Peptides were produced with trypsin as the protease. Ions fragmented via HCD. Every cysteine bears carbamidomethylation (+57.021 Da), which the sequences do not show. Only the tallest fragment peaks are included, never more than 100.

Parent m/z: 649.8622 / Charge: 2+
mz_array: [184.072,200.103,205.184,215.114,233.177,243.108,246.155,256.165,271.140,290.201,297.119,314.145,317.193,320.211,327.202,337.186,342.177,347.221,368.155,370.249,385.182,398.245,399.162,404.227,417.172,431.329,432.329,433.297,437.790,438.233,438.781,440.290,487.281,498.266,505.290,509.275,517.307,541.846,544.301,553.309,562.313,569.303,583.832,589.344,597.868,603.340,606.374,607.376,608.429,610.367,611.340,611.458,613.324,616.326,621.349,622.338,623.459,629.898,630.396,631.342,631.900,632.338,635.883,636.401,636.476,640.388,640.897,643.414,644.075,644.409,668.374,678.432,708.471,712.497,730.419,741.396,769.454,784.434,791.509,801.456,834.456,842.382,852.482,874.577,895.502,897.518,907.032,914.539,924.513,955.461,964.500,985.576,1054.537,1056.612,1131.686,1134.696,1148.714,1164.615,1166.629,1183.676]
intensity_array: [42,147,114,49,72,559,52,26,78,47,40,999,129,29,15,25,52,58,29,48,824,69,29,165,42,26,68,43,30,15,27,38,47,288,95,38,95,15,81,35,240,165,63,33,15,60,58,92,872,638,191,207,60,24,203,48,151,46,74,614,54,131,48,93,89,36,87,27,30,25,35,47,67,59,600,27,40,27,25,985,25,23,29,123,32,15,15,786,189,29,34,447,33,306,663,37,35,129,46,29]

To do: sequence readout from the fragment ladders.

For precursor m/z 649.8622 and charge 2+: neutral mass 1297.710 Da.

The y ladder begins at 19.018 (water plus a proton) and is read from the C-terminus:
y2 246.155: +227.137 = perhaps A + R, or L/I + N, or Q + V (order unknown)
y3 317.193: +71.038 = A
y4 404.227: +87.034 = S
y5 517.307: +113.080 = L/I
y7 730.419: +213.112 = perhaps G + R, or N + V (order unknown)
y8 801.456: +71.037 = A
y9 914.539: +113.083 = L/I
y10 985.576: +71.037 = A
y11 1056.612: +71.036 = A
How far from the last y ion to MH+? 242.11 = perhaps N + Q (order unknown)

b ladder (N-terminus first), start = proton (1.007):
b2 243.108: +242.101 = perhaps N + Q (order unknown)
b3 314.145: +71.037 = A
b4 385.182: +71.037 = A
b5 498.266: +113.084 = L/I
b6 569.303: +71.037 = A
b7 668.374: +99.071 = V
b9 895.502: +227.128 = perhaps A + R, or L/I + N, or Q + V (order unknown)

From b 668.374, y 517.307 and the neutral mass: 114.04 = N

What the steps support is [gap 242.101]AALAVNLSA[gap 227.137]; they leave the rest open. Any L could be I.

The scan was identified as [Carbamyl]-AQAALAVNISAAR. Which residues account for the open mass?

242.101: [Carbamyl]-AQ, 242.102 by calculation
227.137: AR, 227.138 by calculation
Peptide mass: 1297.710 Da (calculated).

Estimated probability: 0.99
Peaks accounted for: 200.10 -> int QA | 215.11 -> a2 | 243.11 -> b2 | 246.16 -> y2 | 256.17 -> int AAL | 271.14 -> int QAA | 297.12 -> b3-NH3 | 314.15 -> b3 | 317.19 -> y3 | 327.20 -> int VNI | 368.16 -> b4-NH3 | 385.18 -> b4 | 404.23 -> y4 | 498.27 -> b5 | 517.31 -> y5 | 569.30 -> b6 | 583.83 -> y12-H2O++ | 668.37 -> b7 | 730.42 -> y7 | 784.43 -> y8-NH3 | 801.46 -> y8 | 895.50 -> b9 | 897.52 -> y9-NH3 | 914.54 -> y9 | 985.58 -> y10 | 1056.61 -> y11